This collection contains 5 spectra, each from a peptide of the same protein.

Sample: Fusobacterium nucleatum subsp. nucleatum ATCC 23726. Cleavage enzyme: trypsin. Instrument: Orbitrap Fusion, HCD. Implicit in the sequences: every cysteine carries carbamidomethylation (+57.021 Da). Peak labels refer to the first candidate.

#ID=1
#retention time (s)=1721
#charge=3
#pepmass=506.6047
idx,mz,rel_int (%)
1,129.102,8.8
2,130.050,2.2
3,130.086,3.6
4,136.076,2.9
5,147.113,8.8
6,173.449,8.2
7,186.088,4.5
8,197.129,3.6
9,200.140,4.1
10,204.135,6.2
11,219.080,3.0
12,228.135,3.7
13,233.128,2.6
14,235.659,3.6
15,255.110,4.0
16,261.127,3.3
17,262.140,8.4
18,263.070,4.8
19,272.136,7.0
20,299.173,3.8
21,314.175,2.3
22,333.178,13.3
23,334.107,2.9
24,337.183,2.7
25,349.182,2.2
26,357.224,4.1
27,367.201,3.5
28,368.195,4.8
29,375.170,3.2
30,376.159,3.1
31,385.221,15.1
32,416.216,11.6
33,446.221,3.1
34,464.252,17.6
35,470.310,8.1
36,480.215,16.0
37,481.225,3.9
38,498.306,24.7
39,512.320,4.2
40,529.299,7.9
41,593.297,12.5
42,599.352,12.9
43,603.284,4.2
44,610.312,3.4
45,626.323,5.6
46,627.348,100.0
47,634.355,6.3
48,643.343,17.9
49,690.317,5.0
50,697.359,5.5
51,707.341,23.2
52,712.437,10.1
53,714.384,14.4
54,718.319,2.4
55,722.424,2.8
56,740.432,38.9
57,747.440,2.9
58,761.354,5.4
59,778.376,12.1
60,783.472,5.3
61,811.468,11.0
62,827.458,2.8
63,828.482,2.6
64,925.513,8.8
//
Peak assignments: y1 147.113, y2 262.140, y3 333.178, y4 480.215, y5 593.297, y6 707.341, y7 778.376, b2 272.136, b3 385.221, b4 498.306, b5 627.348, b5^2 314.175, b6 740.432, b7 811.468, b8 925.513, y1-H2O 129.102, y1-NH3 130.086, y4-CH4SO 416.216, y5-CH4SO 529.299, y6-CH4SO 643.343, y6-NH3 690.317, y7-CH4SO 714.384, y7-NH3 761.354, b2-NH3 255.110, b3-NH3 368.195, b6-H2O 722.424, a3 357.224, a4 470.310, a5 599.352, a6 712.437, a7 783.472, AN internal 186.088, NL-CO internal 200.140, M(ox)A internal 219.080, NL internal 228.135, LM(ox) internal 261.127, LAN internal 299.173, M(ox)AD internal 334.107, NLM(ox) internal 375.170, RLIE internal 512.320
Best candidate: DRLIELANLM(ox)ADK [near certain]
Another precursor seems to contribute: M(ox)DLGLPYGK (2+), giving y2 204.135, b2 263.070, y3 367.201, y4 464.252, y6 634.355, y7 747.440

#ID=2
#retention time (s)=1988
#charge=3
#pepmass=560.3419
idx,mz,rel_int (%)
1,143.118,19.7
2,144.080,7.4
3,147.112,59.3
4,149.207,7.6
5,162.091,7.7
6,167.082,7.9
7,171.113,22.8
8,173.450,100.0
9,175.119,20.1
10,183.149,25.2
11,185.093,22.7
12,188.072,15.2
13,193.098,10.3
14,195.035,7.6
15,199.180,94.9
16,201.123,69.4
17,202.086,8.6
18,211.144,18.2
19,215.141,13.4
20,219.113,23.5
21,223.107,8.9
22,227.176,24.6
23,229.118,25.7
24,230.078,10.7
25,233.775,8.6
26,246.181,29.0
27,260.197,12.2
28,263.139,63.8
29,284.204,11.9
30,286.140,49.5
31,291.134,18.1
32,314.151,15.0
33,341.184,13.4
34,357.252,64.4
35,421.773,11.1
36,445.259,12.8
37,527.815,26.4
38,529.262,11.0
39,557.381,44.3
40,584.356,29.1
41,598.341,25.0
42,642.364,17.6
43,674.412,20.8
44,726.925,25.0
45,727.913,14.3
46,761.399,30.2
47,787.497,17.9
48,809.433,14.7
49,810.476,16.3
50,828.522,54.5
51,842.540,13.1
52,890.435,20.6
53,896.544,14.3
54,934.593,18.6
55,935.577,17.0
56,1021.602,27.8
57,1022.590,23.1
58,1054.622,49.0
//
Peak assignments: y1 147.112, y2 246.181, y6^2 357.252, y7 842.540, y7^2 421.773, y9 1054.622, y9^2 527.815, y10^2 584.356, y13^2 726.925, b2 227.176, a2 199.180, GLD internal 286.140
Best candidate: LLGLDLPDERVVIVK [near certain]

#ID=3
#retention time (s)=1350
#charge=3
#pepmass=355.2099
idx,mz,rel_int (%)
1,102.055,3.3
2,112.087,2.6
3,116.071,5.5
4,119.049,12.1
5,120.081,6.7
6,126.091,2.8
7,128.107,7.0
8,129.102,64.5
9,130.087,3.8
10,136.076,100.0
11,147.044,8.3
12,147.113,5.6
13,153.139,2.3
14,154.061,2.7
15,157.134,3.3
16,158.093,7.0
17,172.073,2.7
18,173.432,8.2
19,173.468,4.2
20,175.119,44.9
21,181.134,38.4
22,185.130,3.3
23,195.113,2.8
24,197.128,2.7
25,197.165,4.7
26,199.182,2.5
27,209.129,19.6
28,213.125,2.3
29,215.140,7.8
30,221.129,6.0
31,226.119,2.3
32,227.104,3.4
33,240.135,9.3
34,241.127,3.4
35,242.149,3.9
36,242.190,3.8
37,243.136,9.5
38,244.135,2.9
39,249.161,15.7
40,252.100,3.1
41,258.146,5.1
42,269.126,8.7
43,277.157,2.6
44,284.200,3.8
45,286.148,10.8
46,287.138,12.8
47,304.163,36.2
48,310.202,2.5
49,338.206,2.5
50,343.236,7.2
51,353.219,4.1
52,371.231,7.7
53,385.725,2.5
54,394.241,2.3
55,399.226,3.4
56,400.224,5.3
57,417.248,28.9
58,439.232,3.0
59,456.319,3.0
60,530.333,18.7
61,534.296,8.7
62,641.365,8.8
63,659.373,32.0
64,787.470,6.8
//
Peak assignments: y1 175.119, y2 304.163, y3 417.248, y3^2 209.129, y4 530.333, y5 659.373, y6 787.470, y6^2 394.241, b2 277.157, b4 534.296, y1-NH3 158.093, y2-H2O 286.148, y2-NH3 287.138, y3-NH3 400.224, y5-H2O 641.365, y6-NH3^2 385.725, a2 249.161, EI-CO internal 215.140, KE-H2O internal 240.135, IK internal 242.190, EI internal 243.136, KE internal 258.146, IKE-H2O internal 353.219, IKE internal 371.231, E immonium 102.055, R-NH3 immonium 112.087, Y immonium 136.076
Best candidate: YIKEIIER [near certain]

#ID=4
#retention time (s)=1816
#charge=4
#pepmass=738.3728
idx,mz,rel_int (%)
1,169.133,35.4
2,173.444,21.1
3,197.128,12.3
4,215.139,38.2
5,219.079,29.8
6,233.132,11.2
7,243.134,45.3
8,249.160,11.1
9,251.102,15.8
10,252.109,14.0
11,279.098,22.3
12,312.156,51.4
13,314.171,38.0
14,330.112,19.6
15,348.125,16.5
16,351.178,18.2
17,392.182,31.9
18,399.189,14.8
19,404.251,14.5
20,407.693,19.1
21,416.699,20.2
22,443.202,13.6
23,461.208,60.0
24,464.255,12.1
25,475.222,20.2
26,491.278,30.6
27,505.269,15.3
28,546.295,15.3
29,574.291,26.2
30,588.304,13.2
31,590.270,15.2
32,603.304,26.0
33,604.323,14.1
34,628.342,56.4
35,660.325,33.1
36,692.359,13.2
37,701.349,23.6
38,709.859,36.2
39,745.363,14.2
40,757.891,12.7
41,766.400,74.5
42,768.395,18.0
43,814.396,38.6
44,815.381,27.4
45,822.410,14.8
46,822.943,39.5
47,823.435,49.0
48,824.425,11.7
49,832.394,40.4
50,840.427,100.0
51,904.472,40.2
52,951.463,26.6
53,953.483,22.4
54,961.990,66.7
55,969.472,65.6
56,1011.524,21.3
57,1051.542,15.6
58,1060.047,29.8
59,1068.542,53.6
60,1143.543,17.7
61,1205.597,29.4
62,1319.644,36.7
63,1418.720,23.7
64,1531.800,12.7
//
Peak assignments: y4 404.251, y5 491.278, y6 628.342, y8 840.427, y9 969.472, y10 1068.542, y11 1205.597, y11^2 603.304, y12 1319.644, y12^2 660.325, y13 1418.720, y13^2 709.859, y14 1531.800, y14^2 766.400, y15^2 822.943, y16^2 904.472, y17^2 961.990, y18^2 1011.524, y19^2 1060.047, b2 243.134, b3 314.171, b4 461.208, b5 574.291, b7 745.363, b8 832.394, b11 1143.543, y8-H2O 822.410, y9-H2O 951.463, y13-NH3^2 701.349, y14-NH3^2 757.891, y17-NH3^2 953.483, y19-NH3^2 1051.542, b4-H2O 443.202, b8-CH4SO 768.395, a2 215.139, a5 546.295, PV-CO internal 169.133, PV internal 197.128, AM(ox) internal 219.079, DY-CO internal 251.102, NH internal 252.109, DY internal 279.098, PVD internal 312.156, EAM(ox)-H2O internal 330.112, EAM(ox) internal 348.125, VNH internal 351.178, DYI internal 392.182, SPVD internal 399.189, PVDY internal 475.222, DYII internal 505.269, PVDYI internal 588.304
Best candidate: IEAM(ox)IGNSPVDYIIVNHVEPDHSGSIK [near certain]

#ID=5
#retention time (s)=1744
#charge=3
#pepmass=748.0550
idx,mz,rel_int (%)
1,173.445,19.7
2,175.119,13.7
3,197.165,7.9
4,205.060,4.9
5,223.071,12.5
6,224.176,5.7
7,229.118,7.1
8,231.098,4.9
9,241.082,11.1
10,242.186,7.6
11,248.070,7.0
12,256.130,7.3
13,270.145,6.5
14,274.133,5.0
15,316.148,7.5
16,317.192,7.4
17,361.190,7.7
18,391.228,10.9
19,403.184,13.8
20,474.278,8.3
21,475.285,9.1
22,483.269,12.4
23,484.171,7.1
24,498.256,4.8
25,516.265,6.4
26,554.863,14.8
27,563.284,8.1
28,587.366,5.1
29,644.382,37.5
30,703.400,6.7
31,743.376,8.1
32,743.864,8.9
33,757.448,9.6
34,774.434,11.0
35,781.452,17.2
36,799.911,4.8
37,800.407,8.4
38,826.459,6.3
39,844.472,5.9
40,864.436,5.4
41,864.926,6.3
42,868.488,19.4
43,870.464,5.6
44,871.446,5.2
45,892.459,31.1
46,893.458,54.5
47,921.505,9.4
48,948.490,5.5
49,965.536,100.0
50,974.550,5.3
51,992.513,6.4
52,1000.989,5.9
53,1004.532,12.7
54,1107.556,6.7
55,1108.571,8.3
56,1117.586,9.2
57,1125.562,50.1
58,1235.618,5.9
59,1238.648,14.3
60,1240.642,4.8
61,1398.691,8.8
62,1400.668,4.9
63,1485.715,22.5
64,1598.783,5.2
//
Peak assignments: y1 175.119, y3 474.278, y4 587.366, y5 644.382, y6 781.452, y6^2 391.228, y7 868.488, y8 965.536, y8^2 483.269, y9 1125.562, y9^2 563.284, y10 1238.648, y11 1398.691, y12 1485.715, y13^2 799.911, y14^2 864.436, y17^2 1000.989, b2 242.186, b7 757.448, b8 844.472, b10 1117.586, b14 1598.783, y8-NH3 948.490, y9-H2O 1107.556, b2-H2O 224.176, b8-H2O 826.459, VE internal 229.118, SC internal 248.070, SVE internal 316.148, SSVE internal 403.184, y13^2 isotope 800.407
Best candidate: KLSSVEISCICPSHGLIWR [near certain]
Another precursor seems to contribute: EEQDAFALDSQLK (2+), giving y4 475.285, y6 703.400, y7 774.434, y8 921.505

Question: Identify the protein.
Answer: Metallo-beta-lactamase domain protein (fprA, D5RFV7).

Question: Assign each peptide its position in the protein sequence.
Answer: IEAMIGNSPVDYIIVNHVEPDHSGSIK (64-90), LLGLDLPDERVVIVK (113-127), KLSSVEISCICPSHGLIWR (214-232), YIKEIIER (234-241), DRLIELANLMADK (385-397).

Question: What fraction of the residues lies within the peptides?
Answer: 20%, that is 82 of 403 residues.